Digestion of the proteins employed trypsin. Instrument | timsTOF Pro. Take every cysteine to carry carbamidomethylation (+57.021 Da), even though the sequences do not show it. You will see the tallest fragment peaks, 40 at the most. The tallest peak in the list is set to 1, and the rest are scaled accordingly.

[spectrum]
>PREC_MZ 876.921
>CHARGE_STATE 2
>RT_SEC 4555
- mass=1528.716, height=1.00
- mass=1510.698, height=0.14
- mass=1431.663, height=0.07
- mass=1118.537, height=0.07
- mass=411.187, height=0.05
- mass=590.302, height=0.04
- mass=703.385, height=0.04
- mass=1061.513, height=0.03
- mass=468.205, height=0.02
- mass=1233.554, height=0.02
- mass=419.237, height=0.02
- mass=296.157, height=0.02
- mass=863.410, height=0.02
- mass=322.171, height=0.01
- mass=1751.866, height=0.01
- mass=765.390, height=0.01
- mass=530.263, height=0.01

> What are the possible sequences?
{"[Gln->pyro-Glu]-QIPPTDGPTCLGNFPR": "99%"}

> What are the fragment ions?
- y(3)+, 419.237
- y(5)+, 590.302
- y(6)+, 703.385
- y(7)+, 863.410
- y(9)+, 1061.513
- y(10)+, 1118.537
- y(11)+, 1233.554
- y(13)+, 1431.663
- y(14)+, 1528.716
- b(3)+, 322.171
- y(14)-H2O+, 1510.698
- internal-PPT, 296.157
- internal-PPTD, 411.187
- internal-PPTDG, 468.205

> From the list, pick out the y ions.
y3, y5, y6, y7, y9, y10, y11, y13 and y14.

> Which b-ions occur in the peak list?
b3.

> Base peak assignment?
The ion at m/z 1528.716 is y(14)+, corresponding to the last 14 residues (PPTDGPTCLGNFPR), charge 1+.